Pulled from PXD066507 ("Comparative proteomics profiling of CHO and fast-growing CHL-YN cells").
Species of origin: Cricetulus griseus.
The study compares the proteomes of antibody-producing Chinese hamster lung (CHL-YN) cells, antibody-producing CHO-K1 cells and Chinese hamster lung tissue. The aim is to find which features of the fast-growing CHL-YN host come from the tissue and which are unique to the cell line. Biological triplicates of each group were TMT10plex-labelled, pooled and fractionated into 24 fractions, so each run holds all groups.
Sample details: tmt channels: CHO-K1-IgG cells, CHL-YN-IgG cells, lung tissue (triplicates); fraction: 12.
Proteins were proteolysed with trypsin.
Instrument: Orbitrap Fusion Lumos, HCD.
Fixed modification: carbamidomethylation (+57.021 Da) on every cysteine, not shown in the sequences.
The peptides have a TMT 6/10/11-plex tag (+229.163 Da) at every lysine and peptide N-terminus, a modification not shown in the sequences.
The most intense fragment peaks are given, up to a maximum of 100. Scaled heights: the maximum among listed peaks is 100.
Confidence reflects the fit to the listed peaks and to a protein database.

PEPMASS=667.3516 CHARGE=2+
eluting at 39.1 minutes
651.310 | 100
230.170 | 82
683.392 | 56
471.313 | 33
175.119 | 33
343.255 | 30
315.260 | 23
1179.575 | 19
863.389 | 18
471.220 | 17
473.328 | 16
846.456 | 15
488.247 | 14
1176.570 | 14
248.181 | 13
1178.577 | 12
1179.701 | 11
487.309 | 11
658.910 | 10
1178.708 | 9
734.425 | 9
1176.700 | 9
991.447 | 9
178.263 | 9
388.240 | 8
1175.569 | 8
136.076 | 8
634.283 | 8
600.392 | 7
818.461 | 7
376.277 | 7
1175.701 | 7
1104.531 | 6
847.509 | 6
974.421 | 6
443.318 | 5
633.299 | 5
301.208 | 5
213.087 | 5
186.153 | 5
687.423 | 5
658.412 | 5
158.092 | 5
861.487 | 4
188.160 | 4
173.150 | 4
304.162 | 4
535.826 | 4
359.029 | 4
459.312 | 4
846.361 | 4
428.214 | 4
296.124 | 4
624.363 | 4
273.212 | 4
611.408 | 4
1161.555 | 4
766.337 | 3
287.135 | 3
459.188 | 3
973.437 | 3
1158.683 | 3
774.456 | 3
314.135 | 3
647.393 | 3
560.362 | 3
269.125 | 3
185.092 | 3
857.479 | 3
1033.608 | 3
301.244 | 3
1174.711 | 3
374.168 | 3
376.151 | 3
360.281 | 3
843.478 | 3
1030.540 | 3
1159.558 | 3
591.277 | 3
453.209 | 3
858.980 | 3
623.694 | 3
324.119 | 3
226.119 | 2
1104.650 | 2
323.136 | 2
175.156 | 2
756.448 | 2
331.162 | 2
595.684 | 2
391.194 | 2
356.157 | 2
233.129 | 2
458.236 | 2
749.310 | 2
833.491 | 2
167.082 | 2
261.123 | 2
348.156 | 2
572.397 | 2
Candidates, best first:
  IQPDYPSER, probability 0.99
Calculated monoisotopic mass: 1332.6877 Da
Mass error: +0.7 ppm
Share of listed intensity explained: 62%
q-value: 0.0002
Residues the ladder does not order: none
Peaks accounted for: imm(Y) at 136.076 | y_1-NH3 at 158.092 | int. PS-H2O at 167.082 | y_1 at 175.119 | int. PS at 185.092 | int. PD at 213.087 | int. QP at 226.119 | intact tag at 230.170 | int. YP-CO at 233.129 | int. YP at 261.123 | y_2-NH3 at 287.135 | int. PSE-H2O at 296.124 | y_2 at 304.162 | int. PSE at 314.135 | a_1 at 315.260 | b_1 at 343.255 | int. YPS at 348.156 | y_3-NH3 at 374.168 | int. PDY at 376.151 | y_3 at 391.194 | a_2 at 443.318 | y_4-NH3 at 471.220 | b_2 at 471.313 | y_4 at 488.247 | y_5-H2O at 633.299 | y_5-NH3 at 634.283 | y_5 at 651.310 | b_4 at 683.392 | y_6-NH3 at 749.310 | y_6 at 766.337 | a_5 at 818.461 | y_7-NH3 at 846.361 | b_5 at 846.456 | y_7 at 863.389 | y_8-H2O at 973.437 | y_8-NH3 at 974.421 | y_8 at 991.447 | b_7 at 1030.540